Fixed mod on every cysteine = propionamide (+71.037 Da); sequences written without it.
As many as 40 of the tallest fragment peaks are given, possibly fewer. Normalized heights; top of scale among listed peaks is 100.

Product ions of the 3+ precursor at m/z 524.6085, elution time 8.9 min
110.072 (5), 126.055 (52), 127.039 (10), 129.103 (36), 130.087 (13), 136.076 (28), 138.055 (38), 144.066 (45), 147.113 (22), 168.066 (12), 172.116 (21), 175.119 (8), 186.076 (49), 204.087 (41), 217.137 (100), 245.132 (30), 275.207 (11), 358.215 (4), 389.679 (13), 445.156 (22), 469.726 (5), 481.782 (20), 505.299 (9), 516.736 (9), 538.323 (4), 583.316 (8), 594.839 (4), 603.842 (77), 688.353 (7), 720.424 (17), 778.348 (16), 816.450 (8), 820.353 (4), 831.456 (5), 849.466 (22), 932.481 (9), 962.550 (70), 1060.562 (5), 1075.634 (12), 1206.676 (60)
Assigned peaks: y1 = 147.113 | y2 = 275.207 | y4 = 505.299 | y6 = 720.424 | y7 = 849.466 | y8 = 962.550 | y8²⁺ = 481.782 | y9 = 1075.634 | y9²⁺ = 538.323 | b2 = 245.132 | b3 = 358.215 | b8 = 932.481 | b9 = 1060.562 | y1-H2O = 129.103 | y1-NH3 = 130.087 | y7-H2O = 831.456 | a2 = 217.137 | oxonium HexNAc fragment = 138.055 | oxonium HexNAc fragment = 144.066 | oxonium HexNAc-2H2O = 168.066 | oxonium HexNAc-H2O = 186.076 | oxonium HexNAc = 204.087 | Y0²⁺ = 603.842 | Y0 = 1206.676
Proposed peptide: MILESKTEKK with O-linked sugar of composition HexNAc1Hex1 (+365.132 Da); the site is not settled (prob. 0.90)

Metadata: Sample source (organism): Homo sapiens. The sample: material: brain tissue, Brodmann area 39; extract: sarkosyl-insoluble fraction; clinical group: progressive supranuclear palsy. Digestion was done with trypsin. Acquired on Q Exactive HF with HCD.